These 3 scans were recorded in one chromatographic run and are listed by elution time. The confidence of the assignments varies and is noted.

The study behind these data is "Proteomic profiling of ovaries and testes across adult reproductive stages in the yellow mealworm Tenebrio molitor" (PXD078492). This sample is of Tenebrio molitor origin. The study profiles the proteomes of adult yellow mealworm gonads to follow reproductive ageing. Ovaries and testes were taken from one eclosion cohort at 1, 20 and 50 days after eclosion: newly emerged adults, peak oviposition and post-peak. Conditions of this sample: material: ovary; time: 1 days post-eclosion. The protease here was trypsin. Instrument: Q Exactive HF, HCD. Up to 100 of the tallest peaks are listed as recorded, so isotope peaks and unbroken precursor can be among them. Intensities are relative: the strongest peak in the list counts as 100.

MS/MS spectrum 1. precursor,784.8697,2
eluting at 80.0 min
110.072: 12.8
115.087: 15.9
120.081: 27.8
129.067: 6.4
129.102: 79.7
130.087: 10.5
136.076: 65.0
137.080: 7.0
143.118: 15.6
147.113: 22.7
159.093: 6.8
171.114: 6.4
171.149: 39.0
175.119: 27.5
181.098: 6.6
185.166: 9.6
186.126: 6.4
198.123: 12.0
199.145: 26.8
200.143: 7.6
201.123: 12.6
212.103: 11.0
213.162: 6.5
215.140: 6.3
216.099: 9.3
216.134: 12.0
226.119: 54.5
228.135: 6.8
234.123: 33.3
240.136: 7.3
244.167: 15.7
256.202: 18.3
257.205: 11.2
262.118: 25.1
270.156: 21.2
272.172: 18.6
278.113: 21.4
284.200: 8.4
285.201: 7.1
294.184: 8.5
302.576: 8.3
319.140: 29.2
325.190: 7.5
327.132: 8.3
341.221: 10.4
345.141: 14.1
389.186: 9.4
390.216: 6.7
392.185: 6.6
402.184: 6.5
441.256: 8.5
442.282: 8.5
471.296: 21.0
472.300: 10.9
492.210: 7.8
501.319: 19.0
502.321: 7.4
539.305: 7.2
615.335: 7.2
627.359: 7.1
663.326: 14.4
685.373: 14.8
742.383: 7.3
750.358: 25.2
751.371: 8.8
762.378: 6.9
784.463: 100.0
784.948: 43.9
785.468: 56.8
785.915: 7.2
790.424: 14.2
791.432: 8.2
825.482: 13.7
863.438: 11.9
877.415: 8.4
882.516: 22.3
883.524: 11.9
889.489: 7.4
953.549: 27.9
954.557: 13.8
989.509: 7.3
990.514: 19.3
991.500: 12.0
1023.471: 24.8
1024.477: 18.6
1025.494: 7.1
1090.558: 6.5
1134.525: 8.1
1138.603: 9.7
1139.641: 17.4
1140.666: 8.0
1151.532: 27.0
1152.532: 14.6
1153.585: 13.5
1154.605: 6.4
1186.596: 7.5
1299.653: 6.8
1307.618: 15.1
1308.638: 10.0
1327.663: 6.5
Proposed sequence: (cam)-GFGVQC(cam)LSGTGC(cam)LR
ID confidence: likely, 70%
Alternatives: none in contention
Identified fragments: 120.081 = imm. F, 175.119 = y1, 216.099 = int. GTG, 234.123 = a2, 262.118 = b2, 319.140 = b3, 663.326 = y6, 750.358 = y7, 863.438 = y8, 1023.471 = y9, 1024.477 = y9 M+1, 1151.532 = y10, 1152.532 = y10 M+1, 1307.618 = y12

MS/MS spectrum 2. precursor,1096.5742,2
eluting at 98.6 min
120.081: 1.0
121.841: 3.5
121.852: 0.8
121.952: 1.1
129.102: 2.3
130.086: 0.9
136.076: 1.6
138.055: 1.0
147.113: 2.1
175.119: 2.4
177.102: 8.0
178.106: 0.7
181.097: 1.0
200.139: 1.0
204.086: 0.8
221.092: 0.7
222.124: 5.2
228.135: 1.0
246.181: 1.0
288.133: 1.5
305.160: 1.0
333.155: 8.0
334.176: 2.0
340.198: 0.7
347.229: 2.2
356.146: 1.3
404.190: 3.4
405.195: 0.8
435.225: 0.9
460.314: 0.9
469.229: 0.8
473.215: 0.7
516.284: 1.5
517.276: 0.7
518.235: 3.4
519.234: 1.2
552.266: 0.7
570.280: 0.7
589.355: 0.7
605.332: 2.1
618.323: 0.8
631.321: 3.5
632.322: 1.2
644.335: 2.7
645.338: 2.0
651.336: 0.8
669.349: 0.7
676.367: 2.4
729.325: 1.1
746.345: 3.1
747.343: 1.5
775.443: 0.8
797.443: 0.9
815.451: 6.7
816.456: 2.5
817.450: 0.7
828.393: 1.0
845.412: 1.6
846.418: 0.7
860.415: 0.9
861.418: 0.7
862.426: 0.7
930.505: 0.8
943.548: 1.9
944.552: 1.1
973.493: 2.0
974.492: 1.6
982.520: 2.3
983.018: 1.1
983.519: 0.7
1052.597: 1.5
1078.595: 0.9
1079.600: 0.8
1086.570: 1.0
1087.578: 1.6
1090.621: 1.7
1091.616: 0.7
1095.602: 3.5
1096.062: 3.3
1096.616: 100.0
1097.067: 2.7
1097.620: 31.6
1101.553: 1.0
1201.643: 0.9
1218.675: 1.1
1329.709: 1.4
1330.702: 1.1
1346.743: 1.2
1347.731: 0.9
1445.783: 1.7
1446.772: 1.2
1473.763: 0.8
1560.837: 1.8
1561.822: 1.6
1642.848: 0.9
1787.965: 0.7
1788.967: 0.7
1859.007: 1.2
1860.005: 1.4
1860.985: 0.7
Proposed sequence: YGLVDPSNGTVIITDPTNGQK picked at isotope +3
ID confidence: likely, 70%
Alternatives: YGLVDPSN(deam)GTVIITDPTNGQK picked at isotope +2 (long shot, 20%)
The extra dalton could be deamidation or an isotope peak.
Protein match: Moesin/ezrin/radixin homolog 1 (GEV33_008956, A0A8J6LA58)
Identified fragments for the leading candidate: 129.102 = y1-H2O, 130.086 = y1-NH3, 136.076 = imm. Y, 147.113 = y1, 221.092 = b2, 334.176 = b3, 644.335 = y6, 645.338 = y6 M+1, 828.393 = b8-H2O, 860.415 = y8, 861.418 = y8 M+1, 862.426 = y8 M+2, 973.493 = y9, 974.492 = y9 M+1, 1086.570 = y10, 1087.578 = y10 M+1, 1329.709 = b13, 1330.702 = b13 M+1, 1642.848 = b16

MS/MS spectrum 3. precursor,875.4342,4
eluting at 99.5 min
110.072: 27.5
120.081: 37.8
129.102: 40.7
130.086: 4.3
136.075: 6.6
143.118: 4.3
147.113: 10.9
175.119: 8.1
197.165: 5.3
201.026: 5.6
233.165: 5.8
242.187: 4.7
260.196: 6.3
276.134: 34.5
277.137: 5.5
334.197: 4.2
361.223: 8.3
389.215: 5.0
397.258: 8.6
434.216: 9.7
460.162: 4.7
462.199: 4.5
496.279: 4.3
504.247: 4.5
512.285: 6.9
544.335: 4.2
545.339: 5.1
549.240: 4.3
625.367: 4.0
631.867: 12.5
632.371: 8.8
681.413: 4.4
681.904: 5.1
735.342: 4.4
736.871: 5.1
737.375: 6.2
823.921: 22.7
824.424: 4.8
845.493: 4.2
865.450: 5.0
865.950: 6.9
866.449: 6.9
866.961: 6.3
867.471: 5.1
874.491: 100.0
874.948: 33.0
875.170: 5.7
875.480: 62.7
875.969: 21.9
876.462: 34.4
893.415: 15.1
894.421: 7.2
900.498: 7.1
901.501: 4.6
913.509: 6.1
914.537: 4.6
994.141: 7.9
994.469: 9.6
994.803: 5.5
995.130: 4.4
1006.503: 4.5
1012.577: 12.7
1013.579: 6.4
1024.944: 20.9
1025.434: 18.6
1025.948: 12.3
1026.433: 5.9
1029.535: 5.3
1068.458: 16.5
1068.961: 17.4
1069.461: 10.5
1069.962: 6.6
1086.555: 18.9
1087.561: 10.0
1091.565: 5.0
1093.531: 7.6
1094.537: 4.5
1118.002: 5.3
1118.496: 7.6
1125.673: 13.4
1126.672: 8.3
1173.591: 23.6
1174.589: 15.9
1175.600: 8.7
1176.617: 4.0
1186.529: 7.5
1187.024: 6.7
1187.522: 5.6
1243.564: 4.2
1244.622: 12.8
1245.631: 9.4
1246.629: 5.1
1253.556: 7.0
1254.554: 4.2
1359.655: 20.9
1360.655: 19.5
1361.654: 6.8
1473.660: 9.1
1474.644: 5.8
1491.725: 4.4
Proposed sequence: KIFQPDIAVIHVSPPDEHGYC(cam)SLGTSVDC(cam)VR picked at isotope +2
ID confidence: near certain, 99%
Alternatives: none in contention
Protein match: Acetyl-CoA hydrolase (GEV33_013200, A0A8J6H0N2)
Identified fragments: 110.072 = imm. H, 120.081 = imm. F, 136.075 = imm. Y, 175.119 = y1, 242.187 = b2, 434.216 = y3, 496.279 = int. PDIAV, 549.240 = y4, 631.867 = b11++, 632.371 = b11++ M+1, 681.413 = b12++, 735.342 = y6, 893.415 = y8, 894.421 = y8 M+1, 913.509 = b8, 994.141 = y27+++, 994.469 = y27+++ M+1, 994.803 = y27+++ M+2, 995.130 = y27+++ M+3, 1006.503 = y9, 1012.577 = b9, 1013.579 = b9 M+1, 1024.944 = y18++, 1068.458 = y19++, 1068.961 = y19++ M+1, 1069.461 = y19++ M+2, 1069.962 = y19++ M+3, 1093.531 = y10, 1094.537 = y10 M+1, 1118.002 = y20++, 1118.496 = y20++ M+1, 1125.673 = b10, 1126.672 = b10 M+1, 1186.529 = y21++, 1187.024 = y21++ M+1, 1187.522 = y21++ M+2, 1253.556 = y11, 1254.554 = y11 M+1, 1473.660 = y13